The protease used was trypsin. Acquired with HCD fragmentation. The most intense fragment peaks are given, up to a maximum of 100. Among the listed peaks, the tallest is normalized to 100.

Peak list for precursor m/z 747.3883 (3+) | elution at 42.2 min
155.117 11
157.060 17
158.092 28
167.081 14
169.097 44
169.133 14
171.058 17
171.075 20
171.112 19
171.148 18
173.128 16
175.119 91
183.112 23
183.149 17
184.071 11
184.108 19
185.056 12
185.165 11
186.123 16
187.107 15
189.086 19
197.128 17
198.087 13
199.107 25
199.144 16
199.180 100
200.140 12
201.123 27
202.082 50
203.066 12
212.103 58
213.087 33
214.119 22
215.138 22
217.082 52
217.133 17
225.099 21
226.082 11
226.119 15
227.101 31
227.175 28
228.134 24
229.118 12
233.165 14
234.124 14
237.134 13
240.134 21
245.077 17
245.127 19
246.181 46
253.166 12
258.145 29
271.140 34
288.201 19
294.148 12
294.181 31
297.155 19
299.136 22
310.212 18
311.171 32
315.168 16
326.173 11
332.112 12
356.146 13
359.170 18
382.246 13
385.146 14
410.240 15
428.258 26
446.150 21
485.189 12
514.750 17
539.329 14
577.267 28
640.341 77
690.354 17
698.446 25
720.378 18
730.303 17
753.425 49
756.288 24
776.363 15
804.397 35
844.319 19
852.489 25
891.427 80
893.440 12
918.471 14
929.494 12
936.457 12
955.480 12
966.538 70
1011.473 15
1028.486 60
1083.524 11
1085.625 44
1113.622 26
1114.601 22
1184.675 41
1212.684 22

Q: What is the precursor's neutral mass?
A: First m/z − 1.00728, then × 3: 2239.143 Da.

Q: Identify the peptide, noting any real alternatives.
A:
#1 ASIRPDIVNFVHSNISNNSR (prob. 0.99)

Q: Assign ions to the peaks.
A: 158.092 y1-NH3, 175.119 y1, 245.127 y2-NH3, 297.155 internal SNI-H2O, 315.168 internal SNI, 326.173 internal PDI, 359.170 y3-NH3, 428.258 b4, 514.750 y9++, 577.267 y5, 640.341 b6, 690.354 y6, 753.425 b7, 804.397 y7, 852.489 b8, 891.427 y8, 966.538 b9, 1011.473 y9-NH3, 1028.486 y9, 1184.675 a11, 1212.684 b11

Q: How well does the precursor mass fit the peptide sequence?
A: Theoretical m/z 747.3892; mass error -1.2 ppm.

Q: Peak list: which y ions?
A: y1, y5, y6, y7, y8 and y9.

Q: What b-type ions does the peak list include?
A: b4, b6, b7, b8, b9 and b11.